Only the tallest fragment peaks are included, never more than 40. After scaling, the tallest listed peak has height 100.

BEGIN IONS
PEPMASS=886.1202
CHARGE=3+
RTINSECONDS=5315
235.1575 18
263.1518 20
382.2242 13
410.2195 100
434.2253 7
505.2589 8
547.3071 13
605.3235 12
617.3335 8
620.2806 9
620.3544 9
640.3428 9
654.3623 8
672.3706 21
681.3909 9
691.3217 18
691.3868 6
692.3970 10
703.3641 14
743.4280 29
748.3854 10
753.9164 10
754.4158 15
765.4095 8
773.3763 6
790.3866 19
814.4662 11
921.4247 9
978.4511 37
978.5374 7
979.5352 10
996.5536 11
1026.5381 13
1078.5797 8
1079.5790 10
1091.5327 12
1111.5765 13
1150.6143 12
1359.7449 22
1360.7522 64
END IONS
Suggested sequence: LPAAATFPVQDPASGAALGMVADC[Propionamide]GVR
ID confidence: 0.90
Modified residues: propionamide on C24
Molecular formula: C115H186N32O36S2
Monoisotopic mass: 2655.3149 Da
Precursor mass error: +9.0 ppm
Intensity explained: 29%
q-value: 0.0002
Species: Homo sapiens
Observed mass: 2655.339 Da
Cleavage: one end was not made by the enzyme
Explained peaks: y4 (505.2589); y5 (620.2806); b7-18 (654.3623); b7 (672.3706); y6 (691.3217); y16(2+) (773.3763); y7 (790.3866); y8 (921.4247); y9 (978.4511); b10-18 (978.5374); b10-17 (979.5352); b10 (996.5536); y10 (1091.5327); b11 (1111.5765)

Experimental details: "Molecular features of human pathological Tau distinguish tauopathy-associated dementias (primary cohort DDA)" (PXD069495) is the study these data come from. In terms of species, the sample is from Homo sapiens. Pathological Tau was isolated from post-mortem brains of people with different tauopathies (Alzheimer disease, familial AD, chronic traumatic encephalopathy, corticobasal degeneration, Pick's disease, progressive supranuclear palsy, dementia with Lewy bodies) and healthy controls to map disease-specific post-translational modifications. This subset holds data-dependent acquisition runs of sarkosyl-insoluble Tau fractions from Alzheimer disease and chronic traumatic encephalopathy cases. Recorded for this sample: material: cerebral cortex; clinical group: Alzheimer disease; extract: sarkosyl-insoluble fraction. For digestion, trypsin was used. Instrument of acquisition: timsTOF Pro.